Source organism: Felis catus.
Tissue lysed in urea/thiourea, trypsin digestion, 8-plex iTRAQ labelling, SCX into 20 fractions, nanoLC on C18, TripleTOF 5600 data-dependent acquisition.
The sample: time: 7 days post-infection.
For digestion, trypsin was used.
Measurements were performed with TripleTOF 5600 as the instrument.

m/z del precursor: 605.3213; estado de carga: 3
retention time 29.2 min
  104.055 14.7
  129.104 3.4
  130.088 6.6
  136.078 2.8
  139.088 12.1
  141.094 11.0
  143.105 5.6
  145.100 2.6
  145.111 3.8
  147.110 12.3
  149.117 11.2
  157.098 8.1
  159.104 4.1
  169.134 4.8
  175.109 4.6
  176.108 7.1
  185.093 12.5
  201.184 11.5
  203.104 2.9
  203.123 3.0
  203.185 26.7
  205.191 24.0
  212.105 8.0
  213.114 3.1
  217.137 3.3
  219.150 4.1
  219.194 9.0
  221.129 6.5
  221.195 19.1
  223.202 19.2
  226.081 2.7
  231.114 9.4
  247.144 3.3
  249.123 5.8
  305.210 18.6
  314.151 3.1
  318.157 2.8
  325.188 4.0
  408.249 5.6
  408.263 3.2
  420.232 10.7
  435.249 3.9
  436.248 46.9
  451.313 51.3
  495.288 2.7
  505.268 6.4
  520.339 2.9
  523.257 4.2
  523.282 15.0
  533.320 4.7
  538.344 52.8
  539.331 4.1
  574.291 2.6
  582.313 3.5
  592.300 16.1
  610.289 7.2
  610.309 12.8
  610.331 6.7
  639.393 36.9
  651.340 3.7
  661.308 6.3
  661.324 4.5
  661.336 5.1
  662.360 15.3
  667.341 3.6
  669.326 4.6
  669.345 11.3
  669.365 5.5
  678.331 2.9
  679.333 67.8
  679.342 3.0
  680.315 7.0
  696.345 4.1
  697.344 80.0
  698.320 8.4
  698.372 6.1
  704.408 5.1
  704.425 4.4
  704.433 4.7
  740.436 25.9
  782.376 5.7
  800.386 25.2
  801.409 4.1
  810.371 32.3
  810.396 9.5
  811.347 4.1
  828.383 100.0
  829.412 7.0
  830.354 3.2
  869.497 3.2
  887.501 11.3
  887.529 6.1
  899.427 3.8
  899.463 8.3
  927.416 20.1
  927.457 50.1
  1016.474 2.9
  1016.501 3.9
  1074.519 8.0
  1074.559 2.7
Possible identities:
1. [iTRAQ8plex]-MSSSMVFTTSK[iTRAQ8plex], probability 0.99
Modified residues: an iTRAQ 8-plex tag on the N-terminus and an iTRAQ 8-plex tag on K11 | Elemental formula: C64[13C]14H132N18[15N]2O24S2 | Error: -8.5 ppm | Bond coverage: 10 of 10 | Source protein: Meprin A subunit (MEP1A, A0ABI7Z3R8) | Protein's organism: Felis catus | Measured neutral mass: 1812.942 Da | Order not shown by the fragments: none
Peak identities: 231.114: internal MV; 247.144: internal VF; 249.123: internal FT; 305.210: tag ion; 408.249: a1; 435.249: y5-H2O 2+; 436.248: b1; 451.313: y1; 495.288: a2; 505.268: b2-H2O; 520.339: y2-H2O; 523.282: b2; 538.344: y2; 582.313: a3; 592.300: b3-H2O; 610.309: b3; 639.393: y3; 669.345: a4; 679.342: b4-H2O; 697.344: b4; 740.436: y4; 800.386: a5; 810.371: b5-H2O; 828.383: b5; 869.497: y5-H2O; 887.501: y5; 927.457: b6; 1074.519: b7